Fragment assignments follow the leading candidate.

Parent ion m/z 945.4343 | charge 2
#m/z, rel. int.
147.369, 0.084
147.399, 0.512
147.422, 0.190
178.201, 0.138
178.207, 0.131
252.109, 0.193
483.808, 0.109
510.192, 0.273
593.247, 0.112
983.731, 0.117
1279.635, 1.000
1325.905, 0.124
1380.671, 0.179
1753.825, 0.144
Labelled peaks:
  1279.64 y12
  1380.67 y13 +T
  252.11 b2 +HN
  510.19 b4 +EE
Matches:
1. HNEETPTYTGGISEQAR [60%]
Observed mass: 1888.854 Da

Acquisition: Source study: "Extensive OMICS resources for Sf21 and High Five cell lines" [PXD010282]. Species listed for the study: Spodoptera frugiperda and Trichoplusia ni. The digesting enzyme was trypsin. Where isotope peaks gave a fragment's charge, it was converted to its singly charged m/z.